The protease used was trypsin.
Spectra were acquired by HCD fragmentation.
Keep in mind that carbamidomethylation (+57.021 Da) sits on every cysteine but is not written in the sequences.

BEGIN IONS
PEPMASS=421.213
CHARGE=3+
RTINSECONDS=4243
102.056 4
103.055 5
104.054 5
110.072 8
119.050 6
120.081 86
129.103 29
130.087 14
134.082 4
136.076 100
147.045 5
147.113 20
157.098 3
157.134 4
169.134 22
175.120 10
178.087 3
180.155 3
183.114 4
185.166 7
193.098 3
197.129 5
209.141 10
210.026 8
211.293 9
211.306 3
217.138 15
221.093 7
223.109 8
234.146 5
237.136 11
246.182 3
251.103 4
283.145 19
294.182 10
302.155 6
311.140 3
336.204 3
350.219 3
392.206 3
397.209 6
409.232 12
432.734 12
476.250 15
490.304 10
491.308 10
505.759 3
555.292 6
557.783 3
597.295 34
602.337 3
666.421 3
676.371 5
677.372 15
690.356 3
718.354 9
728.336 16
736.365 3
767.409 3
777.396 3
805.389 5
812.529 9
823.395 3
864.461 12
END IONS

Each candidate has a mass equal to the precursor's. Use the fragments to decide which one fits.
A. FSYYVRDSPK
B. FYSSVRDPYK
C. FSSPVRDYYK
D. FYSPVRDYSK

D
Number of matched b and y ions: 5 for A, 6 for B, 2 for C and 9 for D.

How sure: high, 99%
Fragment matches:
  120.081 imm(F)
  129.103 y1-H2O
  130.087 y1-NH3
  136.076 imm(Y)
  147.113 y1
  169.134 int PV-CO
  197.129 int PV
  223.109 int YS-CO
  234.146 y2
  251.103 int YS
  283.145 a2
  311.140 b2
  397.209 y3
  432.734 y7++
  476.250 y8++
  557.783 y9++
  718.354 int PVRDYS
  767.409 y6
  864.461 y7